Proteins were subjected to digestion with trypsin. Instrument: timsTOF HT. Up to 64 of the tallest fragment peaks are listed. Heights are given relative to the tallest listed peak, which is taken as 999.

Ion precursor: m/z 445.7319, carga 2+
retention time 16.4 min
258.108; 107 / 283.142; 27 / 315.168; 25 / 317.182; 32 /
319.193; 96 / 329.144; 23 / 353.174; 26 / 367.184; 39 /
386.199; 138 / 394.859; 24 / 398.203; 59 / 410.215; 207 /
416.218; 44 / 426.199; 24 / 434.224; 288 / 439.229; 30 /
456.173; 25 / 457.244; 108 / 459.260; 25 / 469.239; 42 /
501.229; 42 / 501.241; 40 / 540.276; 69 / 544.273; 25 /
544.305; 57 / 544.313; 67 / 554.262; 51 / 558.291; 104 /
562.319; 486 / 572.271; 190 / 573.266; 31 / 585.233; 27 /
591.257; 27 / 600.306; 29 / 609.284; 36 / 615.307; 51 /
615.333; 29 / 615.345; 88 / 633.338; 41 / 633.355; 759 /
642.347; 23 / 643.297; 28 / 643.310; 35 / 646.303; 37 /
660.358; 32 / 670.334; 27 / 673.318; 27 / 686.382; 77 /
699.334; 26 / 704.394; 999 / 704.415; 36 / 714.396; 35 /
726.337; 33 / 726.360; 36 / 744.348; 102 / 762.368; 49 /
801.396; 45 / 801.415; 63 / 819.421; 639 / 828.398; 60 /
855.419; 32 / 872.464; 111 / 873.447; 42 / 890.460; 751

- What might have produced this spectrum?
  ADAAKDATK, high

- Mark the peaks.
  258.108 is b3; 315.168 is internal AKD; 317.182 is y6++; 319.193 is y3; 329.144 is b4; 410.215 is y8++; 416.218 is y4-H2O; 434.224 is y4; 439.229 is b5-H2O; 457.244 is b5; 544.273 is a6; 544.313 is y5-H2O; 554.262 is b6-H2O; 562.319 is y5; 572.271 is b6; 615.307 is a7; 615.345 is y6-H2O; 633.355 is y6; 643.310 is b7; 686.382 is y7-H2O; 704.394 is y7; 726.337 is b8-H2O; 744.348 is b8; 801.415 is y8-H2O; 819.421 is y8; 890.460 is p

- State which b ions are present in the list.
  b3, b4, b5, b6, b7 and b8.

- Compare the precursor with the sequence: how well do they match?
  Theory gives m/z 445.7325; the error is then -1.4 ppm.

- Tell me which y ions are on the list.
  y3, y4, y5, y6, y7 and y8.